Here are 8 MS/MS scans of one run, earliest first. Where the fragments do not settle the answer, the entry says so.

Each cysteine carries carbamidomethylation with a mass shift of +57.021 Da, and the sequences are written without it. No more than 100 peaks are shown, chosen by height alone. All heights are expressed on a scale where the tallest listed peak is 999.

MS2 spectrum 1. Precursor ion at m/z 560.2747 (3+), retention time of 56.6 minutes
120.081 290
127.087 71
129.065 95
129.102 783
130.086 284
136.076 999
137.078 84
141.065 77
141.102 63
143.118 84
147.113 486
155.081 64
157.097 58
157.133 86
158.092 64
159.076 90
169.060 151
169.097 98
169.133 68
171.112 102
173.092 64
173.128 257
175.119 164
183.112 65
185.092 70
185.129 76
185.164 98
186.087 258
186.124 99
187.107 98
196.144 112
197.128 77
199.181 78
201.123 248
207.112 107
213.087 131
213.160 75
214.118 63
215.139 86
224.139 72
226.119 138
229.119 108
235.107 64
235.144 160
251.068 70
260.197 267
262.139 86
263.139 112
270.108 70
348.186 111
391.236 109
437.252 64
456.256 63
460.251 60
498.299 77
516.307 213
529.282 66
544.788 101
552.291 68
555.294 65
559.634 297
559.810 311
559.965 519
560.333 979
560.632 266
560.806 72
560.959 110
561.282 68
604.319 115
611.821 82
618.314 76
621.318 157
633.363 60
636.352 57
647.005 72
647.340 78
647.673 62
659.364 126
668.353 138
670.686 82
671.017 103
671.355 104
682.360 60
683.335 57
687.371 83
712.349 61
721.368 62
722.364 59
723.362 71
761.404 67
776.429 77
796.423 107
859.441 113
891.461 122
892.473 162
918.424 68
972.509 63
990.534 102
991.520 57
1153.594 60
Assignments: 147.113: y1, 391.236: y3, 776.429: y7, 891.461: y8, 990.534: y9, 1153.594: y10, 683.335: y12++, 186.087: b2, 129.102: y1-H2O, 130.086: y1-NH3, 687.371: y6-H2O, 972.509: y9-H2O, 169.060: b2-NH3, 158.092: a2, 226.119: AGP internal, 270.108: GPN(+0.98) internal, 120.081: F immonium, 136.076: Y immonium, 137.078: Y immonium M+1
First choice: GQAGPN(+0.98)YVDAEGKPFK 90%
Cleavages seen: 8 of 15

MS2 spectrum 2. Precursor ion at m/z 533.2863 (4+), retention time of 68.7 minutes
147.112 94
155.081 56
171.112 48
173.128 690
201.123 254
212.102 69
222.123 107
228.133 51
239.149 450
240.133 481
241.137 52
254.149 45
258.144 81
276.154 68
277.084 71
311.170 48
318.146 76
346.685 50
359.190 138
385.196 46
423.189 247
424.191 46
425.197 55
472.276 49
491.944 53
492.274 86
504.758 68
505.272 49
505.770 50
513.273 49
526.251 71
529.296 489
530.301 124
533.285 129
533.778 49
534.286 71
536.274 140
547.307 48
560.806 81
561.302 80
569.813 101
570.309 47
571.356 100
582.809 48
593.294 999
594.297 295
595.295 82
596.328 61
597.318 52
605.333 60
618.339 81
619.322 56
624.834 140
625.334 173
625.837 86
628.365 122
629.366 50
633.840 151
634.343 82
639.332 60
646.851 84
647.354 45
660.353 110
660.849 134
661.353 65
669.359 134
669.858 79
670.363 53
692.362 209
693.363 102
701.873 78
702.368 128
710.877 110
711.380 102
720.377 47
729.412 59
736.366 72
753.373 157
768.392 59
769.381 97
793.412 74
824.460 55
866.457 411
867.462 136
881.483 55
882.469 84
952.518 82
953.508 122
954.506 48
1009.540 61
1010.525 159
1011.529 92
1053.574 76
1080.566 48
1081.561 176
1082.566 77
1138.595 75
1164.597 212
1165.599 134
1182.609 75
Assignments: 147.112: y1, 276.154: y2, 423.189: y3, 212.102: y3++, 536.274: y4, 593.294: y5, 692.362: y6, 346.685: y6++, 793.412: y7, 625.334: y18+++, 513.273: b9++, 569.813: b10++, 605.333: b11++, 633.840: b12++, 669.359: b13++, 258.144: y2-H2O, 359.190: y3-CH4SO, 472.276: y4-CH4SO, 529.296: y5-CH4SO, 628.365: y6-CH4SO, 729.412: y7-CH4SO, 239.149: b2-H2O, 240.133: b2-NH3, 504.758: b9-NH3++, 560.806: b10-H2O++, 596.328: b11-H2O++, 624.834: b12-H2O++, 660.353: b13-H2O++, 660.849: b13-NH3++, 710.877: b14-H2O++, 533.285: precursor++++, 155.081: PG internal, 171.112: GI internal, 173.128: TV-CO internal, 201.123: TV internal, 277.084: M(+15.99)E internal, 318.146: GIM(+15.99) internal, 241.137: b2-NH3 M+1, 424.191: y3 M+1, 530.301: y5-CH4SO M+1, 594.297: y5 M+1, 595.295: y5 M+2, 629.366: y6-CH4SO M+1, 634.343: b12++ M+1, 661.353: b13-NH3++ M+1, 669.858: b13++ M+1, 670.363: b13++ M+2, 693.363: y6 M+1, 711.380: b14-H2O++ M+1
First choice: QKPGQ(+0.98)SRLELAGATVGIM(+15.99)EK 55%; Q(+0.98)KPGQSRLELAGATVGIM(+15.99)EK 40%
Too few site-determining ions to place the modification firmly.

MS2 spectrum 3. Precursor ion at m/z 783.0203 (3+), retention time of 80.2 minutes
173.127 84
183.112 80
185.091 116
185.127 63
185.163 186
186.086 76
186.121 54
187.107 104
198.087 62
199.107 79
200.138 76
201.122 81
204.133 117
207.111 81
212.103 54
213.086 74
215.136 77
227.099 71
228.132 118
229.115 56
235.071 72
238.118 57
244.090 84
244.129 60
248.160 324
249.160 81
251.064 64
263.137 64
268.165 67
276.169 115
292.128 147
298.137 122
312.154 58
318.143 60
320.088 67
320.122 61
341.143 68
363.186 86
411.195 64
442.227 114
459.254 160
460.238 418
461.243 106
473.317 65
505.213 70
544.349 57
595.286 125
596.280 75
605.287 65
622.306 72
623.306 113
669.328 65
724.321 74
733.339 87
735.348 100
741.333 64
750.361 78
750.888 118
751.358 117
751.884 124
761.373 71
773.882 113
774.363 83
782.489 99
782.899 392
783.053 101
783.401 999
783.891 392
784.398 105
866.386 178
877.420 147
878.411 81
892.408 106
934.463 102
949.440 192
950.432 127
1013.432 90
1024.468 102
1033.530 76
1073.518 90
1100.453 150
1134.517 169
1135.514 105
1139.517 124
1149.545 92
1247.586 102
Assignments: 248.160: y2, 363.186: y3, 460.238: y4, 623.306: y5, 312.154: y5++, 751.358: y6, 866.386: y7, 1013.432: y8, 1100.453: y9, 276.169: b2, 595.286: b5, 411.195: b7++, 892.408: b8, 949.440: b9, 1134.517: b11, 1247.586: b12, 741.333: b14++, 442.227: y4-H2O, 605.287: y5-H2O, 733.339: y6-H2O, 1149.545: y10-CH4SO, 298.137: PEA internal, 320.122: GFD internal, 461.243: y4 M+1, 1135.514: b11 M+1
First choice: FKGFDPEAGANLSM(+15.99)N(+0.98)QYPN(+0.98)TK 90%; FKGFDPEAGANLSM(+15.99)NQ(+0.98)YPN(+0.98)TK 5%
Too few site-determining ions to place the modification firmly.
Cleavages seen: 14 of 20

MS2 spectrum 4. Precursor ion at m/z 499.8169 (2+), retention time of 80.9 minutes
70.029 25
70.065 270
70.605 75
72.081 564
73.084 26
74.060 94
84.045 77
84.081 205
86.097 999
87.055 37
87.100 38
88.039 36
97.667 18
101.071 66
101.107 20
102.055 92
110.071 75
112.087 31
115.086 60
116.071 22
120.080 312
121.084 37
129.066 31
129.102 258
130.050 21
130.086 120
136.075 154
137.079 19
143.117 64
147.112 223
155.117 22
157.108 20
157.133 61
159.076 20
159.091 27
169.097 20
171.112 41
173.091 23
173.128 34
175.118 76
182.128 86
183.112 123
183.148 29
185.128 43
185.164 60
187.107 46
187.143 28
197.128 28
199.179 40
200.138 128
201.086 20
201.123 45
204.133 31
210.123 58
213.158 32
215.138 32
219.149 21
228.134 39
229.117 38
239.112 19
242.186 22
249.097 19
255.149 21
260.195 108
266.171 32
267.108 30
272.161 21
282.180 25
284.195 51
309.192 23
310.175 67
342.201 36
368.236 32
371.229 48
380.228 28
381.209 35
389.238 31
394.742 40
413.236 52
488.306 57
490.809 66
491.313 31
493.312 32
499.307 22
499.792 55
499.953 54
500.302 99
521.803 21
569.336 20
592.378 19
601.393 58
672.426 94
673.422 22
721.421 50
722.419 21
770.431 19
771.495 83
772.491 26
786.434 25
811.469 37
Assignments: 147.112: y1, 260.195: y2, 389.238: y3, 488.306: y4, 601.393: y5, 672.426: y6, 771.495: y7, 228.134: b2, 129.102: y1-H2O, 130.086: y1-NH3, 242.186: y2-H2O, 371.229: y3-H2O, 210.123: b2-H2O, 309.192: b3-H2O, 310.175: b3-NH3, 380.228: b4-H2O, 381.209: b4-NH3, 493.312: b5-H2O, 592.378: b6-H2O, 721.421: b7-H2O, 101.071: a1, 200.138: a2, 490.809: precursor-H2O++, 143.117: VA-CO internal, 157.133: AI-CO internal, 171.112: VA internal, 185.128: AI internal, 185.164: IV-CO internal, 201.123: VE-CO internal, 213.158: IV internal, 229.117: VE internal, 284.195: VAI internal, 342.201: IVE internal, 413.236: AIVE internal, 72.081: V immonium, 84.045: E-H2O immonium, 84.081: K-NH3 immonium, 86.097: L/I immonium, 101.107: K immonium, 102.055: E immonium, 73.084: V immonium M+1, 87.100: L/I immonium M+1, 491.313: precursor-H2O++ M+1, 722.419: b7-H2O M+1
First choice: QVVAIVEIK 99%
Cleavages seen: 7 of 8

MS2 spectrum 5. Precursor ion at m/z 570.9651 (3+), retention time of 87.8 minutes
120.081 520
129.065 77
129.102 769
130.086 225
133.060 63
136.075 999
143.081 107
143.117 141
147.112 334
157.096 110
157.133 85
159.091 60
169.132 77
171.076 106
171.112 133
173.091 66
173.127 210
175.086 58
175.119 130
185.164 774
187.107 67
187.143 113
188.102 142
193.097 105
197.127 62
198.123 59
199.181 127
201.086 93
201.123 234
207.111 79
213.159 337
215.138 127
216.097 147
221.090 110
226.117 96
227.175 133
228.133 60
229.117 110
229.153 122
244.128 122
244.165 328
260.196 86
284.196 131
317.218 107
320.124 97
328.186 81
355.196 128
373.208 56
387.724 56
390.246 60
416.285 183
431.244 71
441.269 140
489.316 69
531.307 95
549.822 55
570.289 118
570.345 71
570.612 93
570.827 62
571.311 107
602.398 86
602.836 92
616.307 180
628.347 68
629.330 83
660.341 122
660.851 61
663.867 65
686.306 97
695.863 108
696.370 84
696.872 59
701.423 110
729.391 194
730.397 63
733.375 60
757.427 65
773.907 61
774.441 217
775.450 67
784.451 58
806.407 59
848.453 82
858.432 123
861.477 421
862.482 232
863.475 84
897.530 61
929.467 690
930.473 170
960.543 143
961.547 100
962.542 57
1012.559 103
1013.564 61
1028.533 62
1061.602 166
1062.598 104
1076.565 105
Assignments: 147.112: y1, 390.246: y3, 489.316: y4, 602.398: y5, 774.441: y7, 387.724: y7++, 861.477: y8, 431.244: y8++, 960.543: y9, 1061.602: y10, 531.307: y10++, 216.097: b2, 129.102: y1-H2O, 130.086: y1-NH3, 757.427: y7-NH3, 188.102: a2, 226.117: VSG-H2O internal, 244.128: VSG internal, 320.124: GFD internal, 328.186: DIV internal, 120.081: F immonium, 775.450: y7 M+1, 862.482: y8 M+1, 961.547: y9 M+1, 1062.598: y10 M+1
First choice: NTGFDITVSGDIVRSK via the M+2 peak 75%; N(+0.98)TGFDITVSGDIVRSK via the M+1 peak 15%
The 1 Da shift has two readings: isotope or deamidation.

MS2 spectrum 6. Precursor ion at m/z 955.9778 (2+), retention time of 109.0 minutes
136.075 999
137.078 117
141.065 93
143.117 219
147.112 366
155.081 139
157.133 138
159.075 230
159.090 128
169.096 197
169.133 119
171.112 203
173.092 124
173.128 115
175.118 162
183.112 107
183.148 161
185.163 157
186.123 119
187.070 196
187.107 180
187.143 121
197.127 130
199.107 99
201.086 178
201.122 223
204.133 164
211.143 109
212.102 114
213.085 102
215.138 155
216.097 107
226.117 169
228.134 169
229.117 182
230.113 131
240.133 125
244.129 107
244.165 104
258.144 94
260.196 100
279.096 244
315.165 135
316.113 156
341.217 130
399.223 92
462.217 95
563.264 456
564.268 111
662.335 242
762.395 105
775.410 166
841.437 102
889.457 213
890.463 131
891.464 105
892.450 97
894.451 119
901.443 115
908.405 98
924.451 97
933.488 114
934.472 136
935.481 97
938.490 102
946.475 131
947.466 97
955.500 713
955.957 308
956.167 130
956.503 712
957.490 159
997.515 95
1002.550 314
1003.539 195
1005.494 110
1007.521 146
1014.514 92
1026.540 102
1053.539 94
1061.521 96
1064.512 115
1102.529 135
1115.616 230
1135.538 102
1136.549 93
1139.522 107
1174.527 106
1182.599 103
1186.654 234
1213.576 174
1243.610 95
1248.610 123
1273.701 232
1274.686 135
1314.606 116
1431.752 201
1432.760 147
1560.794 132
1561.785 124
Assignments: 147.112: y1, 204.133: y2, 462.217: y4, 563.264: y5, 662.335: y6, 775.410: y7, 889.457: y8, 1002.550: y9, 1115.616: y10, 1186.654: y11, 1273.701: y12, 1431.752: y14, 1560.794: y15, 279.096: b2, 908.405: b9, 1135.538: b11, 1248.610: b12, 186.123: y2-H2O, 187.107: y2-NH3, 315.165: y3-H2O, 946.475: precursor-H2O++, 316.113: DAE internal, 341.217: ILN internal, 136.075: Y immonium, 137.078: Y immonium M+1, 564.268: y5 M+1, 890.463: y8 M+1, 891.464: y8 M+2, 1136.549: b11 M+1, 1432.760: y14 M+1, 1561.785: y15 M+1
First choice: YDAEGTSAILNIVTEEGK via the M+1 peak 99%
Cleavages seen: 14 of 17

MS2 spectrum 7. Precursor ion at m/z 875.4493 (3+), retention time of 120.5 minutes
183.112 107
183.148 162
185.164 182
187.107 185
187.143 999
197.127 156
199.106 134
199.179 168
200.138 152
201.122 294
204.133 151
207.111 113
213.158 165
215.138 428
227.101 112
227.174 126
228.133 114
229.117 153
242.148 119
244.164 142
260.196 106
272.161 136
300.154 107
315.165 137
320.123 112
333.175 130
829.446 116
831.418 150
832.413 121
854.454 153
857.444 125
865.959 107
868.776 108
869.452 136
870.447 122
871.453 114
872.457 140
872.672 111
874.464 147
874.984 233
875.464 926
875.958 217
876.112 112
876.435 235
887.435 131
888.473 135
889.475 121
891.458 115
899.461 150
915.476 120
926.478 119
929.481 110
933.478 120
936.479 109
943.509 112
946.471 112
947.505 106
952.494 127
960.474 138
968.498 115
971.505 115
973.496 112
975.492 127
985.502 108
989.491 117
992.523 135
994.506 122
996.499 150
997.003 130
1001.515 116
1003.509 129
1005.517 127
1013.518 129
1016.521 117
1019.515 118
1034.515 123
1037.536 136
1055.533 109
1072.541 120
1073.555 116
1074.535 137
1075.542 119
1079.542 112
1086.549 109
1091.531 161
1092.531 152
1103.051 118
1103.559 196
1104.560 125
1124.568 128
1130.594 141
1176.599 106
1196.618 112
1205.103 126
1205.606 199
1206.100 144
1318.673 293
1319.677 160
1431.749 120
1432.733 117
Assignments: 204.133: y2, 985.502: b9, 187.107: y2-NH3, 968.498: b9-NH3, 215.138: a2, 869.452: precursor-H2O+++
First choice: EIIELSTQAQALGTVADGPN(+0.98)PATAAGK 15%; EIIELSTQ(+0.98)AQALGTVADGPNPATAAGK 10%; EIIELSTQAQ(+0.98)ALGTVADGPNPATAAGK 5%

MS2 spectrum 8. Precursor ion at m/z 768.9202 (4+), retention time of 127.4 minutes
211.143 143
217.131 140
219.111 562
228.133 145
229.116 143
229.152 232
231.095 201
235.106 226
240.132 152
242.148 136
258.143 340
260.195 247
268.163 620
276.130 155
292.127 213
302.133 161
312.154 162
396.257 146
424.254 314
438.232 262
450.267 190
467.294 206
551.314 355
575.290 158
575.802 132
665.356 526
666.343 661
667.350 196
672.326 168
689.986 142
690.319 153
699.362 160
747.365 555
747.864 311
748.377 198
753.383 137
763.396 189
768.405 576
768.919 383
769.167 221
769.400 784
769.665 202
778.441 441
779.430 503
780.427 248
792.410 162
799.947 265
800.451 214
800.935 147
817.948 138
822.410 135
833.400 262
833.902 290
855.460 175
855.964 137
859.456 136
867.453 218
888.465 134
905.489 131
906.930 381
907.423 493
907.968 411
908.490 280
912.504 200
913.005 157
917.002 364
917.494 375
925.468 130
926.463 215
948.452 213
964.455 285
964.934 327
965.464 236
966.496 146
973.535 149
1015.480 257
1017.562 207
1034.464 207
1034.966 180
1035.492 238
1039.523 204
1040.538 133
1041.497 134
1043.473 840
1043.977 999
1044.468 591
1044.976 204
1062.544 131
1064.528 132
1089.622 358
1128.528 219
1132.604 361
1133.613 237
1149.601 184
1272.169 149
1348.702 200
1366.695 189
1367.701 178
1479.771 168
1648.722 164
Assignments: 260.195: y2, 551.314: y5, 665.356: y6, 778.441: y7, 925.468: y8, 1039.523: y9, 907.968: y16++, 467.294: b5, 799.947: b15++, 917.002: b17++, 973.535: b18++, 1062.544: y10-CH4SO, 450.267: b5-NH3, 908.490: b17-NH3++, 800.451: b15++ M+1, 926.463: y8 M+1
First choice: AKPAVPFGGIYRLIDFSLSNM(+15.99)INSGFLK via the M+1 peak 90%
Cleavages seen: 11 of 27

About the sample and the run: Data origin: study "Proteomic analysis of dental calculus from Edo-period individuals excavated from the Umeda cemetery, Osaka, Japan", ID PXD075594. Experimental condition: organism: Homo sapiens; material: dental calculus (archaeological). Protein digestion was performed with trypsin. Instrument: Q Exactive Plus, HCD.